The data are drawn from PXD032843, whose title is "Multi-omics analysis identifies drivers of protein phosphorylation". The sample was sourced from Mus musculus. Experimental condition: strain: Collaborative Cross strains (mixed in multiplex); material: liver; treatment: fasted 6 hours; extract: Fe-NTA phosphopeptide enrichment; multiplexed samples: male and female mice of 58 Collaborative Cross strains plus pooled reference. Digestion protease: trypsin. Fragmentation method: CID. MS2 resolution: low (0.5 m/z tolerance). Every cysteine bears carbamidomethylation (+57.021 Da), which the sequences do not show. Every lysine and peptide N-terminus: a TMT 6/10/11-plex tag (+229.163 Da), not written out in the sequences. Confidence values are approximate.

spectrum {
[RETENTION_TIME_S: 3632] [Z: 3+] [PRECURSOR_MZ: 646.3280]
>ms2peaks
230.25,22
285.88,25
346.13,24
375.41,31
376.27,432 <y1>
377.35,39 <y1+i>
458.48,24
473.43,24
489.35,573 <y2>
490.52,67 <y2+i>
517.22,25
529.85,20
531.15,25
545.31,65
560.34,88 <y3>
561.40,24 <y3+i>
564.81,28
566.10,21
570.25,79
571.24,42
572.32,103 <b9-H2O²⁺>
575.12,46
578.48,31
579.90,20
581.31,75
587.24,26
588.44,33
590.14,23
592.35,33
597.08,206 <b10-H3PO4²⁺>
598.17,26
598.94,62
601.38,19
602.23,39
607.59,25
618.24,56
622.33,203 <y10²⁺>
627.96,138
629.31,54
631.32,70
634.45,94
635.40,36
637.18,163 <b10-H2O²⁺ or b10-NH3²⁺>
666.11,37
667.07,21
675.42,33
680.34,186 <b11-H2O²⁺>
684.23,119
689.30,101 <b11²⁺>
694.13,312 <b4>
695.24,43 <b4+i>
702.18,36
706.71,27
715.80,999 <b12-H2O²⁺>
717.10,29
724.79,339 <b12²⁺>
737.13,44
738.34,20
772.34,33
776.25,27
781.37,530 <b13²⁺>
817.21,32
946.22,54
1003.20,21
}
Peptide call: AS[Phospho]PEPPDSAESALK (98%)
PTMs: phosphorylation on S2
Chemical formula: C75[13C]8H136N17[15N]2O31P
Source protein: Probable E3 ubiquitin-protein ligase IRF2BPL (Irf2bpl, Q8K3X4)
Neutral mass: 1935.962 Da
Residues the ladder does not order: A1-E4, P5-S11